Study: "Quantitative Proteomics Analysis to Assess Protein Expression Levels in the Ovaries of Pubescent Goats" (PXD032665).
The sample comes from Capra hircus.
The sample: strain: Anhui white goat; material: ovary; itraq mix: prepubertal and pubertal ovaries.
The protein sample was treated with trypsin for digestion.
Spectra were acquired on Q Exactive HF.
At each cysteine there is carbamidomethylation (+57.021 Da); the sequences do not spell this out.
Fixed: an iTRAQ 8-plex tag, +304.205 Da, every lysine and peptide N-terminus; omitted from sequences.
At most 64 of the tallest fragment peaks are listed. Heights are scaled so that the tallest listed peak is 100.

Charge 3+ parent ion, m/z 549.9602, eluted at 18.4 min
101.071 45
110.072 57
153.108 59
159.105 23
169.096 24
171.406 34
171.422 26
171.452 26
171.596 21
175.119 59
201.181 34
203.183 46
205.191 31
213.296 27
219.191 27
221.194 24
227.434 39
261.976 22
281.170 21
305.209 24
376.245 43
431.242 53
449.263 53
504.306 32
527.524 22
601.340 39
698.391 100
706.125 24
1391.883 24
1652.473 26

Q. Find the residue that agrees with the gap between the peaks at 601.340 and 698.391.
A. The separation is 97.051, consistent with proline (P) at residue mass 97.053.

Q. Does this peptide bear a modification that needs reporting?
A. Nope.

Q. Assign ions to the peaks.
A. 101.07 [immonium Q], 175.12 [y1], 376.25 [b1], 431.24 [y3], 504.31 [b2], 601.34 [y5], 698.39 [y6]

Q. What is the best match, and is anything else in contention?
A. AQGSSSQPAVQQR (very strong)